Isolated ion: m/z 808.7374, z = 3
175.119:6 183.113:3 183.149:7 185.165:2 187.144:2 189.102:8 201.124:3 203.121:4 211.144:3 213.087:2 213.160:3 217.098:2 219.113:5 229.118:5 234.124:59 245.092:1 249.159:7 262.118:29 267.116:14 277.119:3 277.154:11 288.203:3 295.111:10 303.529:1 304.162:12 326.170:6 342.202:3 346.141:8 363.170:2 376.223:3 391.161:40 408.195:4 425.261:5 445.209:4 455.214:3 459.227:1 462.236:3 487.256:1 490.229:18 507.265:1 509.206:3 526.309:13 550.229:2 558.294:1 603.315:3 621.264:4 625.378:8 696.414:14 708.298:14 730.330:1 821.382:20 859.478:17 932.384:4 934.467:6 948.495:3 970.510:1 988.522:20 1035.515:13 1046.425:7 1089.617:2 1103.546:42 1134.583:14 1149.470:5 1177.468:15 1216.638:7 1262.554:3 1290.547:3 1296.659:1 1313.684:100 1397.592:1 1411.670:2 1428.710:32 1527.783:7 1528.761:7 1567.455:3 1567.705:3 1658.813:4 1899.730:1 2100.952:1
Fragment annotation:
175.119	y1 +R
288.203	y2 +L
425.261	y3 +H
526.309	y4 +T
625.378	y5 +V
696.414	y6 +A
859.478	y7 +Y
988.522	y8 +E
1103.546	y9 +D
1216.638	y10 +I
1313.684	y11 +P
1428.710	y12 +D
1527.783	y13 +V
1658.813	y14 +M
262.118	b2 +(+57.02)-GF
391.161	b3 +E
490.229	b4 +V
603.315	b5 +L
970.510	y8-H2O
1296.659	y11-NH3
234.124	a2
363.170	a3
462.236	a4
183.113	int(VT-H2O)
183.149	int(PI-CO)
185.165	int(VL-CO)
201.124	int(VT)
211.144	int(PI)
213.087	int(DP)
213.160	int(VL)
229.118	int(EV)
249.159	int(LY-CO)
267.116	int(YM-CO)
277.119	int(FE)
277.154	int(LY)
295.111	int(YM)
326.170	int(DPI)
342.202	int(EVL)
346.141	int(MVD)
376.223	int(VLY)
408.195	int(LYM)
455.214	int(PIDE)
507.265	int(VLYM)
509.206	int(YMVD)
Top hit: (+57.02)-GFEVLYMVDPIDEYAVTHLR
How sure: likely, 75%

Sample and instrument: The sample under study is from Schistosoma mansoni. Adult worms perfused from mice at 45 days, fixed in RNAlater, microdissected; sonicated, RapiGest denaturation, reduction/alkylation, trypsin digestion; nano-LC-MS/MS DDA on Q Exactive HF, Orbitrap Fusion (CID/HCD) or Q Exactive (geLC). Proteins were cut into peptides with trypsin.